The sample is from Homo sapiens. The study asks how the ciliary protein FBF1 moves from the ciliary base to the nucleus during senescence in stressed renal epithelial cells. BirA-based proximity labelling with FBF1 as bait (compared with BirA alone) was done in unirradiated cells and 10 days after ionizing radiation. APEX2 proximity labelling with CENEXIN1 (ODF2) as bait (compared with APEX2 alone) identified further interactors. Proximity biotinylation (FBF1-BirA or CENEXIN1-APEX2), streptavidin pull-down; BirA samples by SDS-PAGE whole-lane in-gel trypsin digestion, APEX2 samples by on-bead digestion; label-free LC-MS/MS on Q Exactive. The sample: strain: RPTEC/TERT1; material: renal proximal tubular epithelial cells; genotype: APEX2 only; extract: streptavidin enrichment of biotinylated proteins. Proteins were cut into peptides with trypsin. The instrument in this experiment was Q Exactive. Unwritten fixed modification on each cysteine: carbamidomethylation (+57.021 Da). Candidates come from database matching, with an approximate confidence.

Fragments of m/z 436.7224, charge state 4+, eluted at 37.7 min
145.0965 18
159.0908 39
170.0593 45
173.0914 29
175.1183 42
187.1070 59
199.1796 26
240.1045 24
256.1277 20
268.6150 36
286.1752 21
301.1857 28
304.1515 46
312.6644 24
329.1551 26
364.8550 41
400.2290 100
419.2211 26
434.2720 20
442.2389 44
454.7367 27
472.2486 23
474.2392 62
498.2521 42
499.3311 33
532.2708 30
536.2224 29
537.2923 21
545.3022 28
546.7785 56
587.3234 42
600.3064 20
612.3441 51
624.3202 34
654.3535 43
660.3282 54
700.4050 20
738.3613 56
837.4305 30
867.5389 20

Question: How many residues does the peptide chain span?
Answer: Number of residues: 16.

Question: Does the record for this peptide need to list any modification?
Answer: No modification to report.

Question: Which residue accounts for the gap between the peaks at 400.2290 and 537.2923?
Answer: Gap of 137.0633 observed, consistent with residue mass 137.0589 for histidine (H).

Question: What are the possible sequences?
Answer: {"WATHGVPSAVNSHPQR": 0.99}

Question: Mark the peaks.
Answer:
175.1183	y1
400.2290	y3
537.2923	y4
624.3202	y5
312.6644	y5^2
738.3613	y6
837.4305	y7
419.2211	y7^2
454.7367	y8^2
498.2521	y9^2
546.7785	y10^2
364.8550	y10^3
304.1515	y5-NH3^2
256.1277	int(PSA)
159.0908	immonium W
Probably co-isolated: TALLGGGQR, charge 2, m/z 436.75; its peaks: b2 173.0914, b3 286.1752, y5 474.2392, y6 587.3234, y7 700.4050